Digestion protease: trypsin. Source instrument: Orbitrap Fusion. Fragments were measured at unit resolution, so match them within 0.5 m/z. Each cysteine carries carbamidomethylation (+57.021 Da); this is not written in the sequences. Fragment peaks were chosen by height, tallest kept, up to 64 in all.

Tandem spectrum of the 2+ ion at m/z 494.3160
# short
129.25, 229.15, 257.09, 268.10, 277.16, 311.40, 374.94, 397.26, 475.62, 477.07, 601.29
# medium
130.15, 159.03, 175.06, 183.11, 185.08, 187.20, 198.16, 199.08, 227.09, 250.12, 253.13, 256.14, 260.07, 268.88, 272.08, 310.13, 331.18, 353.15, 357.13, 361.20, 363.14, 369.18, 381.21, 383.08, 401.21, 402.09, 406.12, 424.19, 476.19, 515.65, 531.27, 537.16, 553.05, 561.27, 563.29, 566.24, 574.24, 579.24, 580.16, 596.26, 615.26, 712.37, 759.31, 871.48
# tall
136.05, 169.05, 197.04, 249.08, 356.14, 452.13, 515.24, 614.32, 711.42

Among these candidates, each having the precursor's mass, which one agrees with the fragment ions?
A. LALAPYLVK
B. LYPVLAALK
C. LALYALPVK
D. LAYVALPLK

B
Ion types: b and y; matched: 4 for A, 8 for B, 3 for C and 4 for D.

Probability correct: 99%
Ion assignments: 136.05: immonium Y | 249.08: a2 | 260.07: y2 | 277.16: b2 | 331.18: y3 | 356.14: b3-H2O or y7++ | 402.09: y4 | 515.24: y5 | 614.32: y6 | 711.42: y7 | 712.37: y7 iso1